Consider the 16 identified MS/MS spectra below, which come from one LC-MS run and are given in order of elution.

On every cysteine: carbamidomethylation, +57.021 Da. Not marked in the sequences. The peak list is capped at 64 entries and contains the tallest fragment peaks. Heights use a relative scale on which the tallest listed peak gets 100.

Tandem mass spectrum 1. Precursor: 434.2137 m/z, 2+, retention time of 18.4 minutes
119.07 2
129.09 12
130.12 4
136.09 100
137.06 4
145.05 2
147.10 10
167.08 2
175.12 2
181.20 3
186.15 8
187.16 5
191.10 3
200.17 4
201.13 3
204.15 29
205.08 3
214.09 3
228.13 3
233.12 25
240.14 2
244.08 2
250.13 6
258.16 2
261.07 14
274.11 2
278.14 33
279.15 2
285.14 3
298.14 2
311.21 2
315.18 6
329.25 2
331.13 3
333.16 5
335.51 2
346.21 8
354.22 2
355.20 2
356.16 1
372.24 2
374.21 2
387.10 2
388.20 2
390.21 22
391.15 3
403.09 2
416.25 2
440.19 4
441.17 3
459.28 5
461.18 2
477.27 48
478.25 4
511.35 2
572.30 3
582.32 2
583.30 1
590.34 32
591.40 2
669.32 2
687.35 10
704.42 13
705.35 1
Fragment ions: 147.10 -> y_1+ +K, 204.15 -> y_2+ +G, 333.16 -> y_3+ +E, 390.21 -> y_4+ +G, 477.27 -> y_5+ +S, 590.34 -> y_6+ +I, 704.42 -> y_7+ +N, 278.14 -> b_2+ +YN, 478.25 -> b_4+ +IS, 129.09 -> y_1-H2O+, 186.15 -> y_2-H2O+, 315.18 -> y_3-H2O+, 459.28 -> y_5-H2O+, 572.30 -> y_6-H2O+, 687.35 -> y_7-NH3+, 261.07 -> b_2-NH3+, 250.13 -> a_2+, 591.40 -> y_6+ isotope, 705.35 -> y_7+ isotope
Call: YNISGEGK (0.99)

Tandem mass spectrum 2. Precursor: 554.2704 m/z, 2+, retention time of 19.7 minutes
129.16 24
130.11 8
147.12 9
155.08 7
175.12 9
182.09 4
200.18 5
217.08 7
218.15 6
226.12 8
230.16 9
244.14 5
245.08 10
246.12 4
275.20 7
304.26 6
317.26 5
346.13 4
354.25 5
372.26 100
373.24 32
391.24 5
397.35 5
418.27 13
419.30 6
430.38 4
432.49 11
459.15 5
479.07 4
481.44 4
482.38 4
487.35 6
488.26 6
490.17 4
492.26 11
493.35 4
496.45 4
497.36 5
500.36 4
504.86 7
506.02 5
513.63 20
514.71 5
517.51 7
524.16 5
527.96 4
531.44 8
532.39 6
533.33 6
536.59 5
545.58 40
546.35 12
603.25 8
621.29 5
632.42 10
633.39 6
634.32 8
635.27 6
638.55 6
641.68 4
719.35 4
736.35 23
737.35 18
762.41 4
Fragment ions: 147.12 -> y_1+ +K, 218.15 -> y_2+ +A, 275.20 -> y_3+ +G, 372.26 -> y_4+ +P, 487.35 -> y_5+ +D, 634.32 -> y_6+ +F, 762.41 -> y_7+ +K, 432.49 -> y_8++ +T, 245.08 -> b_2+ +DE, 346.13 -> b_3+ +T, 621.29 -> b_5+ +KF, 736.35 -> b_6+ +D, 129.16 -> y_1-H2O+, 200.18 -> y_2-H2O+, 354.25 -> y_4-H2O+, 603.25 -> b_5-H2O+, 719.35 -> b_6-NH3+, 217.08 -> a_2+, 545.58 -> parent-H2O++, 373.24 -> y_4+ isotope
Call: DETKFDPGAK (0.99)

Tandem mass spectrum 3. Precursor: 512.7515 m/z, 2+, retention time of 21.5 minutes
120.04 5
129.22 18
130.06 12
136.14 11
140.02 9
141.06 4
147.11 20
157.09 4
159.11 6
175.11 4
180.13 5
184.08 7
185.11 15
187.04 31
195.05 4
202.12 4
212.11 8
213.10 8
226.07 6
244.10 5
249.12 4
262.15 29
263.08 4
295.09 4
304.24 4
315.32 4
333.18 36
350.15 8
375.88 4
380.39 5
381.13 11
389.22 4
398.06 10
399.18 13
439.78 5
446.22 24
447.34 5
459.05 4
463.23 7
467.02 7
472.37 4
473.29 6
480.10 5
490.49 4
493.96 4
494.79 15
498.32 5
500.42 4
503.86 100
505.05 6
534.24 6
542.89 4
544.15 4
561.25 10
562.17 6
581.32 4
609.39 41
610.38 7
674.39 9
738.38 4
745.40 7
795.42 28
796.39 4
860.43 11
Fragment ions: 147.11 -> y_1+ +K, 262.15 -> y_2+ +D, 333.18 -> y_3+ +A, 446.22 -> y_4+ +L, 609.39 -> y_5+ +Y, 738.38 -> y_6+ +E, 795.42 -> y_7+ +G, 244.10 -> y_2-H2O+, 212.11 -> b_2-H2O+, 213.10 -> b_2-NH3+, 399.18 -> b_4-NH3+, 561.25 -> b_5-H2O+, 674.39 -> b_6-H2O+, 745.40 -> b_7-H2O+, 860.43 -> b_8-H2O+, 202.12 -> a_2+, 398.06 -> y_7++ or b_4-H2O+, 503.86 -> parent-H2O++, 136.14 -> immonium Y, 447.34 -> y_4+ isotope, 610.38 -> y_5+ isotope, 796.39 -> y_7+ isotope
Call: QTGEYLADK (0.99)

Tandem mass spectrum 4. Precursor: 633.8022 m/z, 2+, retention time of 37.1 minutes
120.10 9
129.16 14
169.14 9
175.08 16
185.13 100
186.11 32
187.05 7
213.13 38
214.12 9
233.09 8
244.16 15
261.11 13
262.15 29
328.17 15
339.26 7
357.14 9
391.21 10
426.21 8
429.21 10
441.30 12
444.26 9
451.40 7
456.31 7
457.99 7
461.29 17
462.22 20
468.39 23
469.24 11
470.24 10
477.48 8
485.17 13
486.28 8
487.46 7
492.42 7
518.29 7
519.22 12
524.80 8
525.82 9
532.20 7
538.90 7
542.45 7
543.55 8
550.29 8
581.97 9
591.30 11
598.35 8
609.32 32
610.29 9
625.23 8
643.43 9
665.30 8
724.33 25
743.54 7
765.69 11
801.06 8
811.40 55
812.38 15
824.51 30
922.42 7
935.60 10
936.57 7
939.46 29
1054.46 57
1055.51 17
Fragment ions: 175.08 -> y_1+ +R, 262.15 -> y_2+ +S, 391.21 -> y_3+ +E, 462.22 -> y_4+ +A, 609.32 -> y_5+ +F, 724.33 -> y_6+ +D, 811.40 -> y_7+ +S, 939.46 -> y_8+ +Q, 1054.46 -> y_9+ +D, 213.13 -> b_2+ +VL, 328.17 -> b_3+ +D, 456.31 -> b_4+ +Q, 244.16 -> y_2-H2O+, 444.26 -> y_4-H2O+, 591.30 -> y_5-H2O+, 922.42 -> y_8-NH3+, 185.13 -> a_2+, 120.10 -> immonium F, 610.29 -> y_5+ isotope, 812.38 -> y_7+ isotope, 1055.51 -> y_9+ isotope
Call: VLDQSDFAESR (0.99)

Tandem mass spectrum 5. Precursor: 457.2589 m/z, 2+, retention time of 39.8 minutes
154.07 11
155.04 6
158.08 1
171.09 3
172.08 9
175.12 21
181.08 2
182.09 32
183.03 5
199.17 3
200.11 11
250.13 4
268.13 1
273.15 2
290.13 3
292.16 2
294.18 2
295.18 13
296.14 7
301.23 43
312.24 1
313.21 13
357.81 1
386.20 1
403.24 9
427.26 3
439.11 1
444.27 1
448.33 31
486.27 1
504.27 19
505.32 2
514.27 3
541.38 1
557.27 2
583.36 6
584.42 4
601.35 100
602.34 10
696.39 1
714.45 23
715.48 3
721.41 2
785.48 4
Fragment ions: 175.12 -> y_1+ +R, 290.13 -> y_2+ +D, 403.24 -> y_3+ +L, 504.27 -> y_4+ +T, 601.35 -> y_5+ +P, 301.23 -> y_5++, 714.45 -> y_6+ +L, 785.48 -> y_7+ +A, 200.11 -> b_2+ +QA, 313.21 -> b_3+ +L, 583.36 -> y_5-H2O+, 292.16 -> y_5-H2O++, 182.09 -> b_2-H2O+, 295.18 -> b_3-H2O+, 172.08 -> a_2+, 448.33 -> parent-H2O++, 505.32 -> y_4+ isotope, 602.34 -> y_5+ isotope, 715.48 -> y_6+ isotope
Call: QALPTLDR (0.99)

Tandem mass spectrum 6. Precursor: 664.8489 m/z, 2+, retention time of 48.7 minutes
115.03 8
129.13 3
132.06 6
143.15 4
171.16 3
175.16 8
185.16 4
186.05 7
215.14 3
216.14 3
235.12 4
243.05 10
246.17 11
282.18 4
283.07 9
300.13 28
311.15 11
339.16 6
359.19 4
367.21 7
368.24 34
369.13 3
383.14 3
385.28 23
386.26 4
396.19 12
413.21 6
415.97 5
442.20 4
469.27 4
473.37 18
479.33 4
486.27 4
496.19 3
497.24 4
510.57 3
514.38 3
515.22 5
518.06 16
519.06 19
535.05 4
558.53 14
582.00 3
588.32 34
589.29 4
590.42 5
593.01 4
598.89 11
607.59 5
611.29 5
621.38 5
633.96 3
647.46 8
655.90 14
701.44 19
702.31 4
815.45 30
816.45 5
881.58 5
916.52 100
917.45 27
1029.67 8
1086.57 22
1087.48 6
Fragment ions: 175.16 -> y_1+ +R, 246.17 -> y_2+ +A, 359.19 -> y_3+ +I, 473.37 -> y_4+ +N, 588.32 -> y_5+ +D, 701.44 -> y_6+ +I, 815.45 -> y_7+ +N, 916.52 -> y_8+ +T, 1029.67 -> y_9+ +I, 1086.57 -> y_10+ +G, 115.03 -> b_2+ +GG, 243.05 -> b_3+ +Q, 300.13 -> b_4+ +G, 413.21 -> b_5+ +I, 514.38 -> b_6+ +T, 598.89 -> y_11-H2O++, 282.18 -> b_4-H2O+, 283.07 -> b_4-NH3+, 396.19 -> b_5-NH3+, 496.19 -> b_6-H2O+, 497.24 -> b_6-NH3+, 611.29 -> b_7-NH3+, 215.14 -> a_3+, 385.28 -> a_5+, 486.27 -> a_6+, 655.90 -> parent-H2O++, 589.29 -> y_5+ isotope, 702.31 -> y_6+ isotope, 816.45 -> y_7+ isotope, 917.45 -> y_8+ isotope, 1087.48 -> y_10+ isotope
Call: GGQGITNIDNIAR (0.99)

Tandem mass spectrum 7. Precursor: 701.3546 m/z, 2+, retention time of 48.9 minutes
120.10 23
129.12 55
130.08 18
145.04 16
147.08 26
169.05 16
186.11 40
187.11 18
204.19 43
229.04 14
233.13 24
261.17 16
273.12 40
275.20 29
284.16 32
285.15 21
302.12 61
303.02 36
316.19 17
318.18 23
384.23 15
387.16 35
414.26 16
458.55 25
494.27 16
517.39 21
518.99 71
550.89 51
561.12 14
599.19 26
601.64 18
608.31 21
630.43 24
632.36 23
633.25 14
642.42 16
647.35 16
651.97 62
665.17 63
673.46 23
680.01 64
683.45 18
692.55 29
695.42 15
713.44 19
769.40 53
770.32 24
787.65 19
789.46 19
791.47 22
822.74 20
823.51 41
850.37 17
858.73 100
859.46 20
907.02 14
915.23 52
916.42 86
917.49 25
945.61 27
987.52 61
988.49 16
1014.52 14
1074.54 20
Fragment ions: 147.08 -> y_1+ +K, 204.19 -> y_2+ +G, 275.20 -> y_3+ +A, 517.39 -> y_5+ +EL, 632.36 -> y_6+ +D, 769.40 -> y_7+ +H, 916.42 -> y_8+ +F, 987.52 -> y_9+ +A, 494.27 -> y_9++, 550.89 -> y_10++ +L, 608.31 -> y_11++ +D, 651.97 -> y_12++ +S, 302.12 -> b_3+ +VSD, 1014.52 -> b_9+, 129.12 -> y_1-H2O+, 186.11 -> y_2-H2O+, 169.05 -> b_2-H2O+, 284.16 -> b_3-H2O+, 692.55 -> parent-H2O++, 120.10 -> immonium F, 917.49 -> y_8+ isotope, 988.49 -> y_9+ isotope
Call: VSDLAFHDELAGK (0.99)

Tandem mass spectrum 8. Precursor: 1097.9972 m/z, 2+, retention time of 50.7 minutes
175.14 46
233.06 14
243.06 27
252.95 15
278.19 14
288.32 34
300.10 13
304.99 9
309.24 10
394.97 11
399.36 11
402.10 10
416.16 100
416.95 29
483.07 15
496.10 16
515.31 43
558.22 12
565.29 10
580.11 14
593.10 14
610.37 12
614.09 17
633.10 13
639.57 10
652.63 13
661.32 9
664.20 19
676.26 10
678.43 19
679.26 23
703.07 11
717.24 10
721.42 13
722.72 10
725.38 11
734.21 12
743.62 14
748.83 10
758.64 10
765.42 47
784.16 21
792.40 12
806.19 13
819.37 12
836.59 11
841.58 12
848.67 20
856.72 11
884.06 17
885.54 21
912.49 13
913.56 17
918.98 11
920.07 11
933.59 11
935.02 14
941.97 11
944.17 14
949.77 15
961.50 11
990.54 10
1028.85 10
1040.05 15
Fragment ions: 175.14 -> y_1+ +R, 288.32 -> y_2+ +I, 416.16 -> y_3+ +Q, 515.31 -> y_4+ +V, 678.43 -> y_5+ +Y, 765.42 -> y_6+ +S, 912.49 -> y_7+ +M[Oxidation], 496.10 -> b_5+, 610.37 -> b_6+ +N, 661.32 -> y_5-NH3+, 721.42 -> b_7-NH3+, 792.40 -> b_8-NH3+, 593.10 -> b_6-NH3+ or y_10++
Call: FYGGANQADSSGQM[Oxidation]SYVQIR (0.99)

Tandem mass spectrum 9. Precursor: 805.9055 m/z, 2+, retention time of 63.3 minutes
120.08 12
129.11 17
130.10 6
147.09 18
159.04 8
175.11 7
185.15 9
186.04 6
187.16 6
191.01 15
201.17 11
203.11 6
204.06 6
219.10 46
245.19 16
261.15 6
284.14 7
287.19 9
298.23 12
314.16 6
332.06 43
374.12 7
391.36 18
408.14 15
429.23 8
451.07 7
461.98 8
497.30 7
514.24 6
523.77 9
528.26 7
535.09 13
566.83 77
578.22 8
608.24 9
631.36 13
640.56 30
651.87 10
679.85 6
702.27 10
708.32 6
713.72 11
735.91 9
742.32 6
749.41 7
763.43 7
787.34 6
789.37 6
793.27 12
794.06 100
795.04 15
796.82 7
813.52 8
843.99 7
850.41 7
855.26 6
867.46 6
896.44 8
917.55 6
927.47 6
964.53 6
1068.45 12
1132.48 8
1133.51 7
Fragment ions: 147.09 -> y_1+ +K, 204.06 -> y_2+ +G, 408.14 -> y_4+ +GM[Oxidation], 578.22 -> y_6+ +AV, 793.27 -> y_8+ +SQ, 850.41 -> y_9+ +G, 1132.48 -> y_12+ +PGQ, 566.83 -> y_12++, 640.56 -> y_13++ +F, 219.10 -> b_2+ +AF, 332.06 -> b_3+ +I, 129.11 -> y_1-H2O+, 631.36 -> y_13-H2O++, 201.17 -> b_2-H2O+, 314.16 -> b_3-H2O+, 191.01 -> a_2+, 796.82 -> parent-H2O++, 120.08 -> immonium F, 1133.51 -> y_12+ isotope
Call: AFIFPGQGSQAVGM[Oxidation]GK (0.99)

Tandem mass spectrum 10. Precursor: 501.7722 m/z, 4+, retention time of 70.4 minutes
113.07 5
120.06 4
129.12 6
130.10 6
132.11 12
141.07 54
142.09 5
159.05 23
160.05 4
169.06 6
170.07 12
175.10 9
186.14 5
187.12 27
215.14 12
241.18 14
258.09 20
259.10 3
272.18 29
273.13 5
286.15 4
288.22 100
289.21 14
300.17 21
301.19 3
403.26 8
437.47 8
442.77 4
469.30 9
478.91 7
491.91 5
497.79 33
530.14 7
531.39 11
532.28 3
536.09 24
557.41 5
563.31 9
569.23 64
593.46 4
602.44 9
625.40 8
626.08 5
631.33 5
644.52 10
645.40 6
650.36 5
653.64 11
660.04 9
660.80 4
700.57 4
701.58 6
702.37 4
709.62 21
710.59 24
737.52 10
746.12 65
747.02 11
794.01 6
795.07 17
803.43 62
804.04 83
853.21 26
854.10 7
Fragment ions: 175.10 -> y_1+ +R, 288.22 -> y_2+ +L, 403.26 -> y_3+ +D, 531.39 -> y_4+ +K, 644.52 -> y_5+ +L, 437.47 -> y_7++ +TQ, 653.64 -> y_10++ +FRE, 710.59 -> y_11++ +N, 746.12 -> y_12++ +A, 803.43 -> y_13++ +D, 536.09 -> y_13+++, 853.21 -> y_14++ +V, 569.23 -> y_14+++, 300.17 -> b_2+ +LW, 272.18 -> a_2+, 120.06 -> immonium F, 159.05 -> immonium W, 532.28 -> y_4+ isotope
Call: LWVDANFRETQLKDLR (0.99)

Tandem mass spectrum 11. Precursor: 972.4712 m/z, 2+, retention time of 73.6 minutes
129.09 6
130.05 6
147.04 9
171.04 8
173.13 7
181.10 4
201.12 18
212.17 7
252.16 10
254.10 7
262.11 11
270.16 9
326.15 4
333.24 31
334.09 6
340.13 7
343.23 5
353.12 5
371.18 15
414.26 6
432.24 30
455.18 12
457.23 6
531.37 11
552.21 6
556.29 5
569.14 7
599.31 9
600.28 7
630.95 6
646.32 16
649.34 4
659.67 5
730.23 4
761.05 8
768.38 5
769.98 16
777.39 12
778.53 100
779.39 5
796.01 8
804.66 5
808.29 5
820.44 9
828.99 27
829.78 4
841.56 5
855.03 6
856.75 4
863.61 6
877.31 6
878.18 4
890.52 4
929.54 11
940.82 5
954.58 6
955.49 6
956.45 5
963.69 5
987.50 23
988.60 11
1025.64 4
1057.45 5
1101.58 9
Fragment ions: 147.04 -> y_1+ +K, 262.11 -> y_2+ +D, 333.24 -> y_3+ +A, 432.24 -> y_4+ +V, 531.37 -> y_5+ +V, 646.32 -> y_6+ +D, 777.39 -> y_7+ +M, 890.52 -> y_8+ +L, 987.50 -> y_9+ +P, 1101.58 -> y_10+ +N, 778.53 -> y_14++, 828.99 -> y_15++ +T, 201.12 -> b_2+ +VT, 129.09 -> y_1-H2O+, 130.05 -> y_1-NH3+, 414.26 -> y_4-H2O+, 270.16 -> b_3-H2O+, 371.18 -> b_4-H2O+, 173.13 -> a_2+, 988.60 -> y_9+ isotope
Call: VTSTPNQDNPLMDVVADK (0.99)

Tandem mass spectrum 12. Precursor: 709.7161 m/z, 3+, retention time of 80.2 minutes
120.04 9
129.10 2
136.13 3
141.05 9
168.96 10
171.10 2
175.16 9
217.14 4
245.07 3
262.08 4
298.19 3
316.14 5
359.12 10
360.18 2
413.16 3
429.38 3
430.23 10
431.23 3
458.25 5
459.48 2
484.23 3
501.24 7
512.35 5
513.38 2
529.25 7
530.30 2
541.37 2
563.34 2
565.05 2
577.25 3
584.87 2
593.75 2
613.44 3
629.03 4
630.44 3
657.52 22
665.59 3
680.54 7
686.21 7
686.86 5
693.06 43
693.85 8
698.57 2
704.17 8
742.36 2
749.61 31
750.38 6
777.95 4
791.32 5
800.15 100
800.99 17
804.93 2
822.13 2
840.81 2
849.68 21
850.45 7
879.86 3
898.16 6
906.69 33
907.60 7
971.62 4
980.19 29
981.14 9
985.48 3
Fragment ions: 175.16 -> y_1+ +R, 565.05 -> y_10++, 657.52 -> y_12++ +GQ, 693.06 -> y_13++ +A, 800.15 -> y_15++ +TI, 849.68 -> y_16++ +V, 906.69 -> y_17++ +N, 980.19 -> y_18++ +F, 168.96 -> b_2+ +AP, 316.14 -> b_3+ +F, 430.23 -> b_4+ +N, 529.25 -> b_5+ +V, 541.37 -> y_4-H2O+, 298.19 -> b_3-H2O+, 413.16 -> b_4-NH3+, 141.05 -> a_2+, 749.61 -> y_14++ or b_15++, 120.04 -> immonium F, 431.23 -> b_4+ isotope, 530.30 -> b_5+ isotope
Call: APFNVTIAGQNAAIEAIRDR (0.99)

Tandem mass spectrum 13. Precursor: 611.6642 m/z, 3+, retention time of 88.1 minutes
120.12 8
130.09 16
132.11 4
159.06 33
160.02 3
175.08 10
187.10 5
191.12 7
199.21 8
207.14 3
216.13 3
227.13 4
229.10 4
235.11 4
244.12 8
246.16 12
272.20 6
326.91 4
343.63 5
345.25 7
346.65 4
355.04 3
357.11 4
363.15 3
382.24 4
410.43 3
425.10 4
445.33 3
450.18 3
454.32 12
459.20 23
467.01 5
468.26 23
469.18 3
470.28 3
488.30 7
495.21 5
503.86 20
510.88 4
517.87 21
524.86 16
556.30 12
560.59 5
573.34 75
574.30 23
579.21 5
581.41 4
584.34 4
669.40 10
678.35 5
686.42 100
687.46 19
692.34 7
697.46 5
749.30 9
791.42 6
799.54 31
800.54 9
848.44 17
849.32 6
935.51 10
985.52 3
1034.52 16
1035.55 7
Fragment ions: 175.08 -> y_1+ +R, 246.16 -> y_2+ +A, 345.25 -> y_3+ +V, 459.20 -> y_4+ +N, 573.34 -> y_5+ +N, 686.42 -> y_6+ +L, 799.54 -> y_7+ +L, 985.52 -> y_8+ +W, 503.86 -> y_13+++, 678.35 -> b_6+, 791.42 -> b_7+ +L, 848.44 -> b_8+ +G, 1034.52 -> b_9+ +W, 517.87 -> b_9++, 229.10 -> y_2-NH3+, 556.30 -> y_5-NH3+, 669.40 -> y_6-NH3+, 159.06 -> immonium W, 687.46 -> y_6+ isotope, 800.54 -> y_7+ isotope, 849.32 -> b_8+ isotope, 1035.55 -> b_9+ isotope
Call: VPQHSELGWLLNNVAR (0.99)

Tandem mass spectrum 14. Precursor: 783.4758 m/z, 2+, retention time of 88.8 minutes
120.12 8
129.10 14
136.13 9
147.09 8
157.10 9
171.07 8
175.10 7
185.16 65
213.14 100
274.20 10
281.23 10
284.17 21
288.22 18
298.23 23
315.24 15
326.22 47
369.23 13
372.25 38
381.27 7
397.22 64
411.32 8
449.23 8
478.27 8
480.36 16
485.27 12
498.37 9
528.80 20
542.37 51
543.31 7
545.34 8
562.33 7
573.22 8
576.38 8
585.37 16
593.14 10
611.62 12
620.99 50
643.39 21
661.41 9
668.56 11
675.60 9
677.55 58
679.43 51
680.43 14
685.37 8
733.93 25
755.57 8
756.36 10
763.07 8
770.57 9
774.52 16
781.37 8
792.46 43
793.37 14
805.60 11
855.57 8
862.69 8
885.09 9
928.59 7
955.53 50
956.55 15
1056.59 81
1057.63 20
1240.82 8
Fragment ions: 147.09 -> y_1+ +K, 315.24 -> y_3+ +PA, 372.25 -> y_4+ +G, 485.27 -> y_5+ +I, 542.37 -> y_6+ +G, 679.43 -> y_7+ +H, 792.46 -> y_8+ +I, 955.53 -> y_9+ +Y, 478.27 -> y_9++, 1056.59 -> y_10+ +T, 528.80 -> y_10++, 585.37 -> y_11++ +L, 1240.82 -> y_12+ +A, 620.99 -> y_12++, 677.55 -> y_13++ +I, 733.93 -> y_14++ +L, 213.14 -> b_2+ +VL, 326.22 -> b_3+ +I, 397.22 -> b_4+ +A, 129.10 -> y_1-H2O+, 661.41 -> y_7-H2O+, 668.56 -> y_13-H2O++, 185.16 -> a_2+, 369.23 -> a_4+, 298.23 -> a_3+ or y_3-NH3+, 136.13 -> immonium Y, 543.31 -> y_6+ isotope, 680.43 -> y_7+ isotope, 793.37 -> y_8+ isotope, 956.55 -> y_9+ isotope, 1057.63 -> y_10+ isotope
Call: VLIALTYIHGIGPAK (0.99)

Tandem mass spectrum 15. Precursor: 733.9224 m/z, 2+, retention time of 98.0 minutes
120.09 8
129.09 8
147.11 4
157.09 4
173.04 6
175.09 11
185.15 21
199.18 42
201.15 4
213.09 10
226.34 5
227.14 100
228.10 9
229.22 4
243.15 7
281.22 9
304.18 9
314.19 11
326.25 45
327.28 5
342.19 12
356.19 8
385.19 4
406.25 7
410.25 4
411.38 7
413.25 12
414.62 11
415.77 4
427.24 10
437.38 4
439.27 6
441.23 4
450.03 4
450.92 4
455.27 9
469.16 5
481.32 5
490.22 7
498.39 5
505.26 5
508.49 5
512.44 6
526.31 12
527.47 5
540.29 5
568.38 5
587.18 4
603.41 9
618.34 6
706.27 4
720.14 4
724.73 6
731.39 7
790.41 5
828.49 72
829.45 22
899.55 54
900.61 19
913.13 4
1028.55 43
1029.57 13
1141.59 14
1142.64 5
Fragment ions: 175.09 -> y_1+ +R, 304.18 -> y_2+ +E, 490.22 -> y_3+ +W, 603.41 -> y_4+ +L, 731.39 -> y_5+ +Q, 828.49 -> y_6+ +P, 414.62 -> y_6++, 899.55 -> y_7+ +A, 1028.55 -> y_8+ +E, 1141.59 -> y_9+ +I, 227.14 -> b_2+ +LL, 326.25 -> b_3+ +V, 439.27 -> b_4+ +I, 568.38 -> b_5+ +E, 157.09 -> y_1-H2O+, 199.18 -> a_2+, 411.38 -> a_4+, 829.45 -> y_6+ isotope, 900.61 -> y_7+ isotope, 1029.57 -> y_8+ isotope, 1142.64 -> y_9+ isotope
Call: LLVIEAPQLWER (0.99)

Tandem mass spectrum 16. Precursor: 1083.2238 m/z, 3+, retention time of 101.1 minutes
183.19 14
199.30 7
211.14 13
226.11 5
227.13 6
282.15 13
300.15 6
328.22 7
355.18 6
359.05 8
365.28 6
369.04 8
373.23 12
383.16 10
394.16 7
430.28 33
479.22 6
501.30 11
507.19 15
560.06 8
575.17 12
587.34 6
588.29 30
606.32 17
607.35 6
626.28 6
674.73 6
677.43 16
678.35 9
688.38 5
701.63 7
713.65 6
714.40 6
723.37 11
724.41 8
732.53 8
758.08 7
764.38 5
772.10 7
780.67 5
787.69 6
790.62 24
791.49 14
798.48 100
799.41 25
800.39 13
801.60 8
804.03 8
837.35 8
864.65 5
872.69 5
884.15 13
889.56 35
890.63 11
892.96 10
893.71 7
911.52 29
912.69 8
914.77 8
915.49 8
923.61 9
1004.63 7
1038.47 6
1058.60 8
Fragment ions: 373.23 -> y_3+ +PEK, 430.28 -> y_4+ +G, 501.30 -> y_5+ +A, 588.29 -> y_6+ +S, 798.48 -> y_8+ +PL, 911.52 -> y_9+ +L, 1058.60 -> y_10+ +F, 892.96 -> y_18++, 394.16 -> b_5+, 507.19 -> b_6+ +I, 606.32 -> b_7+ +V, 677.43 -> b_8+ +A, 790.62 -> b_9+ +L, 889.56 -> b_10+ +V, 560.06 -> b_12++ +ND, 732.53 -> b_15++ +EES, 923.61 -> b_19++, 355.18 -> y_3-H2O+, 884.15 -> y_18-H2O++, 607.35 -> b_7+ isotope, 678.35 -> b_8+ isotope, 791.49 -> b_9+ isotope, 799.41 -> y_8+ isotope, 890.63 -> b_10+ isotope, 912.69 -> y_9+ isotope
Call: AGGAHIVALVNDEESPLATGADTFLPLSAGPEK (0.99)

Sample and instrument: Organisms in this study: Rhizobium sp. Leaf68 and Sphingomonas sp. Leaf257. Cell pellets lysed in urea with sonication, reduced, alkylated, trypsin digested, C18 desalted; analysed by nanoUPLC on Orbitrap Fusion Tribrid, 3% ACN/0.1% FA resolubilization. The proteins were cleaved with trypsin. The instrument was Orbitrap Fusion, and the fragmentation method was HCD. Fragment m/z values are accurate only to about 0.5.